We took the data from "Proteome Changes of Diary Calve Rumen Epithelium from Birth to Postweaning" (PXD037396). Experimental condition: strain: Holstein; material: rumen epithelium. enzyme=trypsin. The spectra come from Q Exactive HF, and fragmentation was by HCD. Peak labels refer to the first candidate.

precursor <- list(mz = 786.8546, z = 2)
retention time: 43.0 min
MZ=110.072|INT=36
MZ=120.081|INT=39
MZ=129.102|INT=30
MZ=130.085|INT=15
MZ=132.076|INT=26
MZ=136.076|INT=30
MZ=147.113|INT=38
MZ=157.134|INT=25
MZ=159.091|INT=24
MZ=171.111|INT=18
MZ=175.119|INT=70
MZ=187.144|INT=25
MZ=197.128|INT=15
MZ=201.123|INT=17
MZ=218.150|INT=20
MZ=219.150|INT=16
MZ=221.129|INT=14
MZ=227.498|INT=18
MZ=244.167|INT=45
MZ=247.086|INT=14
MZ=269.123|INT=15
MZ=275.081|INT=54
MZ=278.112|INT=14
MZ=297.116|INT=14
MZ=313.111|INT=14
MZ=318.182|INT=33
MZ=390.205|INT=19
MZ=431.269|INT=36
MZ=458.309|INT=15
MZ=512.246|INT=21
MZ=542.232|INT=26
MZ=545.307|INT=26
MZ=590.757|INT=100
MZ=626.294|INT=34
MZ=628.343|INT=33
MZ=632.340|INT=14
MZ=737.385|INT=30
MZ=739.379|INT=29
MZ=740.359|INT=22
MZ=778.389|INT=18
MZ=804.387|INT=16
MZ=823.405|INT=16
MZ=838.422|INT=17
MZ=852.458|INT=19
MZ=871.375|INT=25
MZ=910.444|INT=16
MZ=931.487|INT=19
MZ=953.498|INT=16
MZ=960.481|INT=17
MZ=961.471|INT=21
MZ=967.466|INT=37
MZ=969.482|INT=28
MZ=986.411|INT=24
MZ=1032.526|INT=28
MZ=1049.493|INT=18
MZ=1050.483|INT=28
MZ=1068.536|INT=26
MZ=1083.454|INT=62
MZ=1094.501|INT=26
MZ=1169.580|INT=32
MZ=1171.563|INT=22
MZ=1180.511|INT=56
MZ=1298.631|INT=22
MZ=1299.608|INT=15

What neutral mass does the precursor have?
1571.695 Da [(m/z − 1.00728) × 2].

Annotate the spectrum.
m/z 147.113: y(1) +K
m/z 218.150: y(2) +A
m/z 512.246: y(4) +YM
m/z 626.294: y(5) +N
m/z 739.379: y(6) +I
m/z 852.458: y(7) +L
m/z 953.498: y(8) +T
m/z 1068.536: y(9) +D
m/z 1169.580: y(10) +T
m/z 1298.631: y(11) +E
m/z 275.081: b(2) +NC[Carbamidomethyl]
m/z 129.102: y(1)-H2O
m/z 130.085: y(1)-NH3
m/z 201.123: y(2)-NH3
m/z 247.086: a(2)
m/z 136.076: immonium Y

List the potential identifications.
  NC[Carbamidomethyl]ETDTLINYMAK [99%]